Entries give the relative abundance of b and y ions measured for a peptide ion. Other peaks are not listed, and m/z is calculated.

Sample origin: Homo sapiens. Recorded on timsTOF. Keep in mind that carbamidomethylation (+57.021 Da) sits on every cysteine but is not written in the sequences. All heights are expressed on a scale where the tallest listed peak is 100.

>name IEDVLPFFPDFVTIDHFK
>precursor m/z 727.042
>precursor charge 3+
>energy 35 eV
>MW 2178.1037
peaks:
243.134	33 [b2]
294.181	16 [y2]
358.161	64 [b3]
430.237	50 [y7^2+]
431.240	74 [y3]
457.229	51 [b4]
503.771	81 [y8^2+]
546.267	26 [y4]
561.285	86 [y9^2+]
570.313	50 [b5]
609.811	40 [y10^2+]
659.351	27 [y5]
667.366	41 [b6]
683.346	33 [y11^2+]
756.880	53 [y12^2+]
760.399	31 [y6]
805.406	39 [y13^2+]
814.435	28 [b7]
859.467	43 [y7]
861.948	58 [y14^2+]
943.472	26 [b16^2+]
961.503	42 [b8]
968.996	100 [y16^2+]
1006.536	34 [y8]
1033.517	34 [y17^2+]
1121.563	25 [y9]
1173.583	53 [b10]
1218.615	49 [y10]
1365.684	18 [y11]
1512.752	14 [y12]
//

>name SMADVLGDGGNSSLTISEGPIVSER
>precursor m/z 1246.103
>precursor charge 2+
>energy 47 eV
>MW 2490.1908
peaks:
391.194	100 [y3]
617.296	44 [b6]
757.420	27 [y7]
886.463	28 [y8]
903.388	16 [b10]
973.495	61 [y9]
1017.431	20 [b11]
1086.579	58 [y10]
1104.463	61 [b12]
1187.627	39 [y11]
1191.495	33 [b13]
1387.743	31 [y13]
1518.710	34 [b16]
//

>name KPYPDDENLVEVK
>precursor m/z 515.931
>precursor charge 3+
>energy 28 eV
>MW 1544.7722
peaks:
226.155	35 [b2]
246.181	18 [y2]
375.224	42 [y3]
389.218	37 [b3]
474.292	90 [y4]
486.271	32 [b4]
530.761	48 [y9^2+]
536.751	100 [b9^2+]
579.288	37 [y10^2+]
587.376	36 [y5]
601.298	39 [b5]
660.820	70 [y11^2+]
700.341	34 [b12^2+]
701.419	60 [y6]
716.325	73 [b6]
830.462	36 [y7]
845.368	31 [b7]
945.489	18 [y8]
959.411	42 [b8]
1060.516	31 [y9]
1072.495	38 [b9]
1300.606	30 [b11]
//

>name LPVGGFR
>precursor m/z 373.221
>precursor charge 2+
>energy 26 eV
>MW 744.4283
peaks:
211.144	37 [b2]
322.187	60 [y2]
436.230	100 [y4]
535.299	96 [y5]
632.352	79 [y6]
//

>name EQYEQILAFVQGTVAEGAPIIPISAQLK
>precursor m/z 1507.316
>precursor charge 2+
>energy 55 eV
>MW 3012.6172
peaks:
756.461	68 [y7]
869.545	62 [y8]
1079.682	39 [y10]
1207.741	27 [y12]
1336.783	27 [y13]
1507.743	100 [b13]
//

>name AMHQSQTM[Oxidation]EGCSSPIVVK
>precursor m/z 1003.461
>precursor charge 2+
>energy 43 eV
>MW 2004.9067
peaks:
345.250	100 [y3]
468.202	49 [b4]
555.234	85 [b5]
555.386	60 [y5]
642.419	40 [y6]
889.481	34 [y8]
931.376	35 [b8]
946.503	29 [y9]
1060.419	39 [b9]
1538.719	36 [y14]
//

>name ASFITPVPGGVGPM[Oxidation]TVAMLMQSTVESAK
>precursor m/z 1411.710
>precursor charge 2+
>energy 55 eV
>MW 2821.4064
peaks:
419.229	99 [b4]
520.277	41 [b5]
716.398	100 [b7]
813.451	65 [b8]
849.431	81 [y8]
980.472	84 [y9]
1224.596	40 [y11]
//